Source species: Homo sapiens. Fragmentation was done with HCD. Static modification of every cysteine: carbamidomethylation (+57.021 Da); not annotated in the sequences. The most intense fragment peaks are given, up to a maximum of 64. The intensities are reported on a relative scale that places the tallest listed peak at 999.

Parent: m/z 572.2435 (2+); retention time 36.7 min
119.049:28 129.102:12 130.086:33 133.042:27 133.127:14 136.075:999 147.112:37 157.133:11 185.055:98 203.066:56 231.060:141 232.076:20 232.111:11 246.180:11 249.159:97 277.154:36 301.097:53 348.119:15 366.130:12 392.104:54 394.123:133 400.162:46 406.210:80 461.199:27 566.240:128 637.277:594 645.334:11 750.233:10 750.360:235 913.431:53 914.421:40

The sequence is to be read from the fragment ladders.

The precursor is at m/z 572.2435, its charge is 2+, and its neutral mass is 1142.472 Da.

Here is the y series, read from the C-terminus and starting from water plus a proton (19.018):
y1 147.112: +128.094 = K
y2 246.180: +99.068 = V
y3 406.210: +160.030 = C(+57.02)
y4 566.240: +160.030 = C(+57.02)
y5 637.277: +71.037 = A
y6 750.360: +113.083 = L/I
y7 913.431: +163.071 = Y
From the last y ion up to MH+: 230.05 = tentatively D + D

Reading from the N-terminal end, the b series starts at a proton (1.007):
b2 231.060: +230.053 = tentatively D + D
b3 394.123: +163.063 = Y

Putting the steps together: <gap 230.053>YLACCVK. This is not a full sequence. L stands for leucine or isoleucine, which have the same mass.

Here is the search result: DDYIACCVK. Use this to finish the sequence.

Gap 230.053 -> DD (230.054)
Total: 1142.474 Da calculated, 1142.472 Da from the precursor.

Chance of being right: 99%
Peak annotations: 147.112 (y1) | 246.180 (y2) | 406.210 (y3) | 566.240 (y4) | 637.277 (y5) | 750.360 (y6) | 913.431 (y7) | 231.060 (b2) | 394.123 (b3) | 129.102 (y1-H2O) | 130.086 (y1-NH3) | 203.066 (a2) | 366.130 (a3) | 232.076 (int(AC)) | 249.159 (int(YI-CO)) | 277.154 (int(YI)) | 392.104 (int(ACC)) | 133.042 (Imm-C(cam)) | 136.075 (Imm-Y)